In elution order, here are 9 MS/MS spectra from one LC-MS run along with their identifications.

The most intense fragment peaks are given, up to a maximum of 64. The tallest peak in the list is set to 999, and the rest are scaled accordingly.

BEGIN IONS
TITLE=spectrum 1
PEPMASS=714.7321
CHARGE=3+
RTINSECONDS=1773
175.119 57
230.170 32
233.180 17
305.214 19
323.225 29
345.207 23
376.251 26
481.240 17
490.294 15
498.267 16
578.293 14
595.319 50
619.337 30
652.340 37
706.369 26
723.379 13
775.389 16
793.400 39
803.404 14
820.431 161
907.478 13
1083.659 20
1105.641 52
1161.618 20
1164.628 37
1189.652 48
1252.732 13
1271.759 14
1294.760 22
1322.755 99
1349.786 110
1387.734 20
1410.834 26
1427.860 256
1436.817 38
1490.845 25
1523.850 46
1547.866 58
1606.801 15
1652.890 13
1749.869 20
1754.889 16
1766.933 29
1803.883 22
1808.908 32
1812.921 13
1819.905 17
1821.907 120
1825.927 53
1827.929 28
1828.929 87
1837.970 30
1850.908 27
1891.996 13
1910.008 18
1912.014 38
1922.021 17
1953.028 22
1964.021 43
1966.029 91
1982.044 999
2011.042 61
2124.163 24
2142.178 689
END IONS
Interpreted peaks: y1 = 175.119; tag ion = 305.214; b1 = 376.251; y4-NH3 = 481.240; b2 = 490.294; y4 = 498.267; y5-NH3 = 578.293; y5 = 595.319; b3 = 619.337; y6 = 652.340; b4 = 706.369; y7 = 723.379; b5-H2O = 775.389; b5 = 793.400; y8-NH3 = 803.404; y8 = 820.431; y9 = 1252.732; a7 = 1294.760; b7 = 1322.755; y10 = 1349.786; y11 = 1436.817; b9 = 1490.845; y12 = 1523.850; b10 = 1547.866; y13 = 1652.890; y14 = 1766.933; prec = 2142.178
Proposed peptide: [+304.2071]-ANESSPK[+304.2071]PAGPPPER
Match confidence: 99%
Modifications: a TMTpro tag on the N-terminus and a TMTpro tag on K7
Calculated mass: 2141.1726 Da
Mass error: +0.9 ppm
Source protein: Allograft inflammatory factor 1-like (Aif1l, A0ABK0LGL3)
Neutral mass: 2141.174 Da

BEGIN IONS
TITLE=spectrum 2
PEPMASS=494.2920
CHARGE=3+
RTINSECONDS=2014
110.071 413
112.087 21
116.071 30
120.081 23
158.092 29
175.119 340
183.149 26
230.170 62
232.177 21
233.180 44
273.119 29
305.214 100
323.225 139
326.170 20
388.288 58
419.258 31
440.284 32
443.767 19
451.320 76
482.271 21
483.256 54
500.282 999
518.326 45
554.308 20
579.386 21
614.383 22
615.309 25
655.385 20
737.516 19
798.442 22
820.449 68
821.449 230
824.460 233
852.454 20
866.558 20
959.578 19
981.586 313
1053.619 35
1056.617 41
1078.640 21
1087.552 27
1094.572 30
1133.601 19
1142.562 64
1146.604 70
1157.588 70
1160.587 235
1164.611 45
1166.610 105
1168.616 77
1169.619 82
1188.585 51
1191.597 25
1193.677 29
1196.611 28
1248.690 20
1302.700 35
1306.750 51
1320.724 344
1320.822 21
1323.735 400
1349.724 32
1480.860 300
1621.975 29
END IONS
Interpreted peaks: R-NH3 immonium = 112.087; y1-NH3 = 158.092; y1 = 175.119; y2-NH3 = 273.119; tag ion = 305.214; int. DPL = 326.170; y4-H2O = 482.271; y4-NH3 = 483.256; y4 = 500.282; y5 = 615.309; b1 = 737.516; b2 = 866.558; b3 = 981.586; b4 = 1078.640; b6 = 1306.750; prec = 1480.860
Proposed peptide: [+304.2071]-K[+304.2071]EDPLDR
Match confidence: 99%
Modifications: a TMTpro tag on the N-terminus and a TMTpro tag on K1
Calculated mass: 1479.8542 Da
Mass error: -0.0 ppm
Neutral mass: 1479.854 Da

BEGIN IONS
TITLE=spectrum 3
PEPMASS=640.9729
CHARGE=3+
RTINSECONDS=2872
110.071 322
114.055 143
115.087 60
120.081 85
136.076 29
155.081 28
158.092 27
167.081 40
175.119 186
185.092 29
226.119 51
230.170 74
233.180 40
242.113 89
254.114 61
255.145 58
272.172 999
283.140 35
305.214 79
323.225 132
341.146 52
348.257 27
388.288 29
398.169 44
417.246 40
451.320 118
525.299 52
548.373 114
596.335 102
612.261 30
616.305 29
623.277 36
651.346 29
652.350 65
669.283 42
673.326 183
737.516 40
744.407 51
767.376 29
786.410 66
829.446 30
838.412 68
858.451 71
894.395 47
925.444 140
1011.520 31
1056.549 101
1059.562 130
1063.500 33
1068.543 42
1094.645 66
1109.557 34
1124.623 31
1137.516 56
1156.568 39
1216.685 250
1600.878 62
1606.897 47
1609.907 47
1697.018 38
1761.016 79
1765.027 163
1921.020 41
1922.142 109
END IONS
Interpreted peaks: b1 = 114.055; y1-NH3 = 158.092; y1 = 175.119; b2 = 242.113; y2-NH3 = 255.145; y2 = 272.172; int. GPQ = 283.140; int. PGGE = 341.146; int. PGGEG = 398.169; y6 = 616.305; y7 = 673.326; y8 = 786.410; y10 = 1011.520; y11 = 1068.543
Proposed peptide: [+42.0106]-AQPSSPGGEGPQLGATGDPR
Match confidence: 90%
Modifications: acetylation on the N-terminus
Calculated mass: 1919.8973 Da
Mass error: -0.2 ppm
Neutral mass: 1919.897 Da

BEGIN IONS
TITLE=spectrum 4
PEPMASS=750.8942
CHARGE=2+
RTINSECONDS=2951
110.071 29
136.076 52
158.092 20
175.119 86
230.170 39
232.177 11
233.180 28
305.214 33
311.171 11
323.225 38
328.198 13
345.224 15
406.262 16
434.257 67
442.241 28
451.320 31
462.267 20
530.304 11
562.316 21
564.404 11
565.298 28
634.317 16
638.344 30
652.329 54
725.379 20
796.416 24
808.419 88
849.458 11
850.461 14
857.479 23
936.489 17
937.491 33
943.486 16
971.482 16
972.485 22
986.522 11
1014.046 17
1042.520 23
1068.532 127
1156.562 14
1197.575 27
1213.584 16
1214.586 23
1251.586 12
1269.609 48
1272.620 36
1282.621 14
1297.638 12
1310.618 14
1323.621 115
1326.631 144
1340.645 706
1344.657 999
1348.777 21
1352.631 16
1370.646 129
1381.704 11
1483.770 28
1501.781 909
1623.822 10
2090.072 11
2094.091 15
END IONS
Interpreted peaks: Y immonium = 136.076; y1-NH3 = 158.092; y1 = 175.119; tag ion = 305.214; y3-NH3 = 328.198; y3 = 345.224; a1 = 406.262; b1 = 434.257; y4-NH3 = 442.241; y5 = 530.304; b2 = 565.298; b3-H2O = 634.317; b3 = 652.329; b5 = 808.419; y8 = 849.458; y9 = 936.489; a6 = 943.486; b6 = 971.482; b7 = 1042.520; b8 = 1156.562; b9 = 1213.584; b9 iso1 = 1214.586
Proposed peptide: [+304.2071]-EMSVGYANGIR
Match confidence: 90%
Modifications: a TMTpro tag on the N-terminus
Calculated mass: 1499.7727 Da
Mass error: +0.8 ppm
Source protein: Pyruvate dehydrogenase phosphatase regulatory subunit, mitochondrial (Pdpr, A0A8I5ZQQ3)
Neutral mass: 1499.774 Da

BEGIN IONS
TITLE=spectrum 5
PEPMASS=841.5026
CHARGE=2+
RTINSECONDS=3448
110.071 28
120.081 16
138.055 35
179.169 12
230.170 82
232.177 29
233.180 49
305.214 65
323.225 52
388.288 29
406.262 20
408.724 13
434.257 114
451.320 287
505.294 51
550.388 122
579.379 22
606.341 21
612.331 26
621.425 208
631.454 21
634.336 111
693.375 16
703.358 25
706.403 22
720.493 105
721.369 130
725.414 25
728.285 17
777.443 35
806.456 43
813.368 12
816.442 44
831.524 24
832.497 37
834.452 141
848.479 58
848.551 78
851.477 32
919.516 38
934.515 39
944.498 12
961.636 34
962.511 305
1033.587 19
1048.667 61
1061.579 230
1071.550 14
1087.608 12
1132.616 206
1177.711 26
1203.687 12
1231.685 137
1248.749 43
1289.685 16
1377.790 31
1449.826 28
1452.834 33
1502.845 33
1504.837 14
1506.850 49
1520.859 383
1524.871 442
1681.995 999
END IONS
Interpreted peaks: tag ion = 305.214; a1 = 406.262; b1 = 434.257; y1 = 451.320; b2 = 505.294; y2 = 550.388; a3 = 606.341; y3 = 621.425; b3 = 634.336; a4 = 693.375; b4-H2O = 703.358; y4 = 720.493; b4 = 721.369; a5 = 806.456; b5-H2O = 816.442; y5-NH3 = 831.524; prec-H2O^2 = 832.497; b5 = 834.452; y5 = 848.551; a6 = 934.515; b6-H2O = 944.498; y6 = 961.636; b6 = 962.511; a7 = 1033.587; y7 = 1048.667; b7 = 1061.579; b8 = 1132.616; y8 = 1177.711; a9 = 1203.687; b9 = 1231.685; y9 = 1248.749; prec = 1681.995
Proposed peptide: [+304.2071]-EAESLQVAVK[+304.2071]
Match confidence: 99%
Modifications: a TMTpro tag on the N-terminus and a TMTpro tag on K10
Calculated mass: 1680.9907 Da
Mass error: -0.0 ppm
Source protein: Rho guanine nucleotide exchange factor 28 (Arhgef28, P0C6P5)
Neutral mass: 1680.991 Da

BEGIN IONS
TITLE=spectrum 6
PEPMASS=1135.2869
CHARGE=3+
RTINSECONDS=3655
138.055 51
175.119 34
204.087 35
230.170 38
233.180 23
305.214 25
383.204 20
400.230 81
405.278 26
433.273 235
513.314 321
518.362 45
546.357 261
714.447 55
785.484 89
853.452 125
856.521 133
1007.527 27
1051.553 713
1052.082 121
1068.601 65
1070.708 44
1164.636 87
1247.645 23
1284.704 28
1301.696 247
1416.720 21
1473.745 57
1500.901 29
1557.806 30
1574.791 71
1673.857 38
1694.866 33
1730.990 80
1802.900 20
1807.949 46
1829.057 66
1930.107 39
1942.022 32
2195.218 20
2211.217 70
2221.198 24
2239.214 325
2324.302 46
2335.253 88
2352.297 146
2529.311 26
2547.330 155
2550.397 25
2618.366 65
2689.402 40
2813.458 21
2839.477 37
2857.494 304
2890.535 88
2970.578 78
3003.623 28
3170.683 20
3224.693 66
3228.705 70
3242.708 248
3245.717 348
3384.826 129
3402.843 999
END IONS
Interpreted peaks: y1 = 175.119; tag ion = 305.214; y3-NH3 = 383.204; y3 = 400.230; a1 = 405.278; b1 = 433.273; y4 = 513.314; a2 = 518.362; b2 = 546.357; b4 = 714.447; b5 = 785.484; y7 = 853.452; b6 = 856.521; y9 = 1051.553; b15^2 = 1052.082; b8 = 1068.601; y10 = 1164.636; y11 = 1301.696; y12 = 1416.720; y13 = 1473.745; b9 = 1500.901; y14 = 1574.791; y15 = 1673.857; b11 = 1730.990; y16 = 1802.900
Proposed peptide: [+304.2071]-QLPAAAPDK[+304.2071]TEVTGDHIPTPQDLPQR
Match confidence: 99%
Modifications: a TMTpro tag on the N-terminus and a TMTpro tag on K9
Calculated mass: 3402.8393 Da
Mass error: -0.1 ppm
Neutral mass: 3402.839 Da

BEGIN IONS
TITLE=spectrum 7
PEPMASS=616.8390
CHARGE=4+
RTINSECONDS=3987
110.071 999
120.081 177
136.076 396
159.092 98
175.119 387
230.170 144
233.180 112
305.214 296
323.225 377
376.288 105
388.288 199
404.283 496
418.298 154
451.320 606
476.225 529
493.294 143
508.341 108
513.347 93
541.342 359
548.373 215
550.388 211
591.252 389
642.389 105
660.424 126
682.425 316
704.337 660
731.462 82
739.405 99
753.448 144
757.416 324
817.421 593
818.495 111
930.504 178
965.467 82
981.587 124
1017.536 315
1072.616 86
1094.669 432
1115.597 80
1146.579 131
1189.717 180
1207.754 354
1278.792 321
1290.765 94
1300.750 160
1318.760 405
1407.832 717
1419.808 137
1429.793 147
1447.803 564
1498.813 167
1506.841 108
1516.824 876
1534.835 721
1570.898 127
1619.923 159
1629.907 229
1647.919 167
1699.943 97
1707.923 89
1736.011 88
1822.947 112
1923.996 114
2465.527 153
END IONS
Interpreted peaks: H immonium = 110.071; W immonium = 159.092; y1 = 175.119; tag ion = 305.214; a1 = 376.288; b1 = 404.283; y3 = 476.225; a2 = 513.347; b2 = 541.342; y4 = 591.252; b3 = 642.389; y5 = 704.337; b4-H2O = 739.405; b4 = 757.416; y6 = 817.421; y7 = 930.504; y8 = 1017.536; y9 = 1146.579; b5 = 1189.717; a6 = 1290.765; b6-H2O = 1300.750; b6 = 1318.760; a7 = 1419.808; b7-H2O = 1429.793; b7 = 1447.803; a8 = 1506.841; b8-H2O = 1516.824; b8 = 1534.835; a9 = 1619.923; b9-H2O = 1629.907; b9 = 1647.919; y11 = 1707.923; y12 = 1822.947; y13 = 1923.996
Proposed peptide: [+304.2071]-VHTDK[+304.2071]EESLLLDWDR
Match confidence: 99%
Modifications: a TMTpro tag on the N-terminus and a TMTpro tag on K5
Calculated mass: 2463.3255 Da
Mass error: +0.6 ppm
Source protein: DNA topoisomerase (Top3b, D4A9Z2)
Neutral mass: 2463.327 Da

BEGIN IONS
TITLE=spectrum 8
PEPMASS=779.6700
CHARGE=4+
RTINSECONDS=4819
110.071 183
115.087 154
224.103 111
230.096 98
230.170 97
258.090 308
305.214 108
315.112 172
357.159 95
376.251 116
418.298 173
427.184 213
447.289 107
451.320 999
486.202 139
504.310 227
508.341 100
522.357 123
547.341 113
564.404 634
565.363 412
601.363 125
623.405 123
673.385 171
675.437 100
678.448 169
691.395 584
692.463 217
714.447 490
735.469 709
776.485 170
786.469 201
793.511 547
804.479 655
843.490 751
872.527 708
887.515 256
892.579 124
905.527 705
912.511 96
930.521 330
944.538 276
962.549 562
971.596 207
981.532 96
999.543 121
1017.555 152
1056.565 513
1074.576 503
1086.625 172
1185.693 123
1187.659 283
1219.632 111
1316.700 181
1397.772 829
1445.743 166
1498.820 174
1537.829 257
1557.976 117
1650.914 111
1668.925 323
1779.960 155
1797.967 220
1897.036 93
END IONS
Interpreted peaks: H immonium = 110.071; int. PC[+57.0215]-CO = 230.096; int. PC[+57.0215] = 258.090; tag ion = 305.214; int. GPC[+57.0215] = 315.112; int. PC[+57.0215]V = 357.159; b1 = 418.298; int. PDVD = 427.184; y1 = 451.320; int. PC[+57.0215]VE = 486.202; y2 = 508.341; b2 = 547.341; y3 = 565.363; b4-H2O = 673.385; y4 = 678.448; b4 = 691.395; y5 = 735.469; a5 = 776.485; b5-H2O = 786.469; b5 = 804.479; y6 = 872.527; b6-H2O = 887.515; b6 = 905.527; b7-H2O = 944.538; b7 = 962.549; y7 = 971.596; y8 = 1086.625; y9 = 1185.693; b9 = 1219.632; y11 = 1397.772; y12 = 1498.820; y13-H2O = 1537.829; y14-H2O = 1650.914; y14 = 1668.925; y15-H2O = 1779.960; y15 = 1797.967; y16 = 1897.036
Proposed peptide: [+304.2071]-IEGSITGPC[+57.0215]VEIGTPDVDVHGLGGK[+304.2071]
Match confidence: 99%
Modifications: a TMTpro tag on the N-terminus, carbamidomethylation on C9 and a TMTpro tag on K25
Calculated mass: 3114.6516 Da
Mass error: -0.2 ppm
Neutral mass: 3114.651 Da
Looks chimeric with: [+304.2071]-AAGPLESSGIEEVTQLK[+304.2071], 3+, precursor 779.78. Ions: b2 = 447.289; b3 = 504.310; y2 = 564.404; b4 = 601.363; y3 = 692.463; b5 = 714.447; y4 = 793.511; b6 = 843.490; y5 = 892.579; b7 = 930.521; b8 = 1017.555; b9 = 1074.576; b10 = 1187.659; b11 = 1316.700; b12 = 1445.743

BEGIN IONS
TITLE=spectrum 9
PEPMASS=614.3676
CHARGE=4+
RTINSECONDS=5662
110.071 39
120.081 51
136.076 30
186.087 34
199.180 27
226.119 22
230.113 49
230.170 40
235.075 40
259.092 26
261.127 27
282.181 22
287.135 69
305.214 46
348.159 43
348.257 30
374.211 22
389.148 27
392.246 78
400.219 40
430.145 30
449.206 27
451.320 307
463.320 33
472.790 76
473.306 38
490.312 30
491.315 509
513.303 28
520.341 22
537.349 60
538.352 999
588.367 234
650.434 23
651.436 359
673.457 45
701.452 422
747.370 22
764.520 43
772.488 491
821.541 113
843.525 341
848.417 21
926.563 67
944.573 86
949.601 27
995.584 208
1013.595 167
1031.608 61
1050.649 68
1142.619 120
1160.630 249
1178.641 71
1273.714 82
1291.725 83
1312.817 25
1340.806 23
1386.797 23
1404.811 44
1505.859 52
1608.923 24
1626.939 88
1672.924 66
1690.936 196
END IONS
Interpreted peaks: int. QG = 186.087; int. TQ = 230.113; int. SM[+15.9949] = 235.075; int. M[+15.9949]L = 261.127; int. PLA = 282.181; int. TQG = 287.135; tag ion = 305.214; int. SM[+15.9949]L = 348.159; int. M[+15.9949]LI = 374.211; b1 = 392.246; int. ITQG = 400.219; int. TSM[+15.9949]L = 449.206; y1 = 451.320; a2 = 463.320; b2-H2O = 473.306; b2 = 491.315; y2-H2O = 520.341; y2 = 538.352; b3 = 588.367; y3 = 651.436; a4 = 673.457; b4 = 701.452; y4 = 764.520; b5 = 772.488; y5 = 821.541; b6 = 843.525; b7-H2O = 926.563; b7 = 944.573; y6 = 949.601; b8-H2O = 1013.595; b8 = 1031.608; y7 = 1050.649; b9-H2O = 1160.630; b9 = 1178.641; b10-H2O = 1273.714; b10 = 1291.725; b11-CH4SO = 1340.806; b11-H2O = 1386.797; b11 = 1404.811; b12 = 1505.859; b14-CH4SO = 1626.939; b14-H2O = 1672.924; b14 = 1690.936
Proposed peptide: [+304.2071]-SVPLAATSM[+15.9949]LITQGLISK[+304.2071]
Match confidence: 99%
Modifications: a TMTpro tag on the N-terminus, oxidation on M9 and a TMTpro tag on K18
Calculated mass: 2453.4424 Da
Mass error: -0.5 ppm
Source protein: OCIA domain-containing protein 1 (Ociad1, Q5XIG4)
Neutral mass: 2453.441 Da

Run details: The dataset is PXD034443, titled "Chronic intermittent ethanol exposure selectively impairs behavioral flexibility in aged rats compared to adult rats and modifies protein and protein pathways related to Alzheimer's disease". Sample: Rattus norvegicus. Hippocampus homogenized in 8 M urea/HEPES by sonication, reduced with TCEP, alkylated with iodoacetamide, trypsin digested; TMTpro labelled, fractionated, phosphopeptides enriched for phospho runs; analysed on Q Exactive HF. Conditions of this sample: material: hippocampus; time: aged (70 weeks old at start); tmt mix: ethanol gavage and water gavage rats; fraction: 22. Peptides were produced with trypsin as the protease. The instrument used was Q Exactive HF.